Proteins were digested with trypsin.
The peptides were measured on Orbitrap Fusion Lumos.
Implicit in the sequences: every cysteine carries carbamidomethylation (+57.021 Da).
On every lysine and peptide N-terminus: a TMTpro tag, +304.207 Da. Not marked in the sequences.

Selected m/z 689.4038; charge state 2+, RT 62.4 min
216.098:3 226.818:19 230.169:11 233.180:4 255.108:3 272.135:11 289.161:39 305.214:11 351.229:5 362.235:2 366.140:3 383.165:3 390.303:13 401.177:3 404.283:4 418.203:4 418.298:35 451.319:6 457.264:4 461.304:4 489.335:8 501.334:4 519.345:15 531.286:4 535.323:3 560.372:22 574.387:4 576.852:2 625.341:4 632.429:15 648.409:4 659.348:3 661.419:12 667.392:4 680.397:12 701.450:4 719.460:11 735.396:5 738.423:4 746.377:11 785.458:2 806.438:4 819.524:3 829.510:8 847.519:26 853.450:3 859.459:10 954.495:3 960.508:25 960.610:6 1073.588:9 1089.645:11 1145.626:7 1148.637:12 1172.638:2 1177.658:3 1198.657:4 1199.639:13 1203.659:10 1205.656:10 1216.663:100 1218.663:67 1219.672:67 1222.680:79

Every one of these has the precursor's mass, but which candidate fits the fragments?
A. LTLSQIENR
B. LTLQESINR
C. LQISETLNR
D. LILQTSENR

A, that is, LTLSQIENR. Compare the matched b and y ions: 14 for A, 8 for B, 4 for C and 6 for D.

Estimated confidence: 0.99
Fragment annotation:
- y2-NH3, 272.135
- y2, 289.161
- cleaved tag, 305.214
- a1, 390.303
- y3-NH3, 401.177
- y3, 418.203
- b1, 418.298
- b2-H2O, 501.334
- b2, 519.345
- y4, 531.286
- b3, 632.429
- y5, 659.348
- p-H2O 2+, 680.397
- b4-H2O, 701.450
- b4, 719.460
- y6, 746.377
- a5, 819.524
- b5-H2O, 829.510
- b5, 847.519
- y7, 859.459
- y8, 960.508
- b6, 960.610
- b7, 1089.645